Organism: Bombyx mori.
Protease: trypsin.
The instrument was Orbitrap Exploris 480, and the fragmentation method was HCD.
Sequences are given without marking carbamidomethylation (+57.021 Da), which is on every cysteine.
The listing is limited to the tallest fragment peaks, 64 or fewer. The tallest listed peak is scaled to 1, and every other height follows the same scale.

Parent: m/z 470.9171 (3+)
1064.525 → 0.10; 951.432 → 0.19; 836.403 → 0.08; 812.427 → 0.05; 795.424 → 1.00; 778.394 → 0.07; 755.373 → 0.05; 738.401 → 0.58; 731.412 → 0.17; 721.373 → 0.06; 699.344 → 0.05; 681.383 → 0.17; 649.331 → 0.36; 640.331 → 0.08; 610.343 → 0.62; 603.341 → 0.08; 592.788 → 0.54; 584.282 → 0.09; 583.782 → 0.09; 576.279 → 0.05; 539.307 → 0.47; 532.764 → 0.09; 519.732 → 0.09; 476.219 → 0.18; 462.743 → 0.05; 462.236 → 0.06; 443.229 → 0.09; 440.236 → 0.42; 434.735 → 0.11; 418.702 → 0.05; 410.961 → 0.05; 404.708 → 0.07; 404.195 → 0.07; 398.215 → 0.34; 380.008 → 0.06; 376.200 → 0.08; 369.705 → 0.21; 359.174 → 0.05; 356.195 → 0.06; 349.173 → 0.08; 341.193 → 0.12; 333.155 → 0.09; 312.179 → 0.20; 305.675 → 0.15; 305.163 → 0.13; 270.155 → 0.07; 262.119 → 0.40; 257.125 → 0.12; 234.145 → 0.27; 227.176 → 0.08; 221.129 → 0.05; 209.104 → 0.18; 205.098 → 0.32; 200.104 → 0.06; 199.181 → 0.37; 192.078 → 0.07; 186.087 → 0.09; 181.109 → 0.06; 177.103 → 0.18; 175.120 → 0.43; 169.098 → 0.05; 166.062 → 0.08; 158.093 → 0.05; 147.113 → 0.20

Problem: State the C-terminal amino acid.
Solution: It is lysine (K).

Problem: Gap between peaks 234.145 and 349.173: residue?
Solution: Difference 115.028, in line with aspartate (D) (residue mass 115.027).

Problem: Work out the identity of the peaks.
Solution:
147.113  y1 +K
234.145  y2 +S
349.173  y3 +D
755.373  y7
592.788  y11 2+
649.331  y12 2+ +L
227.176  b2 +IL
583.782  y11-H2O 2+
640.331  y12-H2O 2+
199.181  a2
584.282  y11-H2O 2+ M+1

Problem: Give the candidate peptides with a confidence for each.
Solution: ILGSERPTAHDSK
Posterior probability: 99%
Apparently also in the isolation window: FGGAAVQHR (2+, m/z 471.75): y1 175.120, b2 205.098, b3 262.119, y2 312.179, b4 333.155, b5 404.195, y3 440.236, y4 539.307, y5 610.343, y6 681.383, y7 738.401, y8 795.424